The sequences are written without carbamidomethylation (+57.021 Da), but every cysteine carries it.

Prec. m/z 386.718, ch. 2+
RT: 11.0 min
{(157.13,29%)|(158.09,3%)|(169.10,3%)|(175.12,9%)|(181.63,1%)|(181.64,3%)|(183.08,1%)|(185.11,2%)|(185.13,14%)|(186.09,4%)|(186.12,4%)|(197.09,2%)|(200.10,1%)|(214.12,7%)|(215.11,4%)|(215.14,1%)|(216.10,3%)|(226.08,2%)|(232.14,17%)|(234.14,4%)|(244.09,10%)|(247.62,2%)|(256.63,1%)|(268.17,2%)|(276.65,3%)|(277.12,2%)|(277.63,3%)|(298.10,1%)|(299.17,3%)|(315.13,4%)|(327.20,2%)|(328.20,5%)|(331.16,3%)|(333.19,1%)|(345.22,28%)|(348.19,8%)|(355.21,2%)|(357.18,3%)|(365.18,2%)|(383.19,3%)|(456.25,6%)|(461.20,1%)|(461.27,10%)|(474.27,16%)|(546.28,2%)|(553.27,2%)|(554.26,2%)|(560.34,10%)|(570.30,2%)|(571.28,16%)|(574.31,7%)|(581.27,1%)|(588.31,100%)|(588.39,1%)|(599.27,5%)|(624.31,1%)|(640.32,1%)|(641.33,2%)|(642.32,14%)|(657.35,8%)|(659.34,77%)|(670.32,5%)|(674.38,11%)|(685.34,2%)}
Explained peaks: 175.12 [y1], 232.14 [y2], 345.22 [y3], 474.27 [y4], 588.31 [y5], 659.34 [y6], 185.13 [b2], 299.17 [b3], 158.09 [y1-NH3], 215.11 [y2-NH3], 328.20 [y3-NH3], 456.25 [y4-H2O], 571.28 [y5-NH3], 641.33 [y6-H2O], 642.32 [y6-NH3], 157.13 [a2], 186.09 [AN internal], 216.10 [NE-CO internal], 226.08 [NE-H2O internal], 244.09 [NE internal], 315.13 [ANE internal], 357.18 [NEI internal]
Candidate sequences:
1) LANEIGR (99%)
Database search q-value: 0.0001
Protein: PtdIns3K complex I subunit atg38 (ATG38, Q05789)
Residues: 199-205
Protein's organism: Saccharomyces cerevisiae
Order not fixed by the main ion series: none

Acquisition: The material is from Saccharomyces cerevisiae. The sample: strain: BY4741; material: isolated vacuoles; genotype: vps35 deletion; time: stationary phase. Proteolytic enzyme: trypsin. Note that the data were acquired on Orbitrap Eclipse with HCD fragmentation.